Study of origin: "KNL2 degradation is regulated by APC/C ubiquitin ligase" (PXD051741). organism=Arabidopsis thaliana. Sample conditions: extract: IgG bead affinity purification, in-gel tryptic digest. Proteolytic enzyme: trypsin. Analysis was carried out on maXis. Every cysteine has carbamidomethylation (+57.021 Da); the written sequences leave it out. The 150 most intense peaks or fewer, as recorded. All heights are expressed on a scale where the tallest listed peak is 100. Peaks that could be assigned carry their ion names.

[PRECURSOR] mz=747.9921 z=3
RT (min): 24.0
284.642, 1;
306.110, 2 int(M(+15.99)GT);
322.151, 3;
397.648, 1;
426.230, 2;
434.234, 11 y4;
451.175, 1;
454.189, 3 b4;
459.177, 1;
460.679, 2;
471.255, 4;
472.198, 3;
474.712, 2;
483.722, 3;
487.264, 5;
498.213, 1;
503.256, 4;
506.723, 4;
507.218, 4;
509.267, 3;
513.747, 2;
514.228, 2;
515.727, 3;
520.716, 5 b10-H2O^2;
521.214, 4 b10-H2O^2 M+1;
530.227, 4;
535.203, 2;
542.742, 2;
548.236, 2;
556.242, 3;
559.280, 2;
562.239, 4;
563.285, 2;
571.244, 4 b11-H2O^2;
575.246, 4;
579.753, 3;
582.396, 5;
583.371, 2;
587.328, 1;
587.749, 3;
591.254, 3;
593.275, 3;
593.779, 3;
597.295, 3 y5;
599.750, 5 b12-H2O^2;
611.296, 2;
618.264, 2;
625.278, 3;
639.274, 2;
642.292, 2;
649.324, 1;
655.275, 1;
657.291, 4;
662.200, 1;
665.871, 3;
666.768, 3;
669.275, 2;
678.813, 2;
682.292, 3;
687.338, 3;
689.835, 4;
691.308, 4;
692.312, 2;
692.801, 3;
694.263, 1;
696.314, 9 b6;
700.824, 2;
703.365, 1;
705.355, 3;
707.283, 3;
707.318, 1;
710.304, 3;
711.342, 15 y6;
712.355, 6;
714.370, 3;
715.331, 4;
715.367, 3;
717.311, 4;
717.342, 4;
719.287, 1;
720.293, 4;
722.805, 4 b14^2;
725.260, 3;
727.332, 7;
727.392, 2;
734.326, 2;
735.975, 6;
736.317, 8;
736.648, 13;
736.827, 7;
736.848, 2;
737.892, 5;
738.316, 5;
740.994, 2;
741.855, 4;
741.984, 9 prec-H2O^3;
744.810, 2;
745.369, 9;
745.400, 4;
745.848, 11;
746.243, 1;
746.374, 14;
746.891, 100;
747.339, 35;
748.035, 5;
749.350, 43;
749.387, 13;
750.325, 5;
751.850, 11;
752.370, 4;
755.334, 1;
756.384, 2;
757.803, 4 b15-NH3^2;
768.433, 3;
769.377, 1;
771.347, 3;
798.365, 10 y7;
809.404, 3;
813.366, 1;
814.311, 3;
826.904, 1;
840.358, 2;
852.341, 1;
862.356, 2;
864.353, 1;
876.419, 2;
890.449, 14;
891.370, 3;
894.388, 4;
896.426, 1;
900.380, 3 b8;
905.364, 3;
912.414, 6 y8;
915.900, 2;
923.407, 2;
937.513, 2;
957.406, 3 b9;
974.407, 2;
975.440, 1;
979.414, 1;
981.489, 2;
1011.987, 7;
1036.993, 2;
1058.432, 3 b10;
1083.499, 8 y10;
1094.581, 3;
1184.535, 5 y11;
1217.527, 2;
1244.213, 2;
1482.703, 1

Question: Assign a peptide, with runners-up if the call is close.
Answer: ANMHELGM(+15.99)GTTGNNSNYGTTR
Estimated probability: 98%

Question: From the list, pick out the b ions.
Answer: b4, b6, b8, b9, b10 and b14.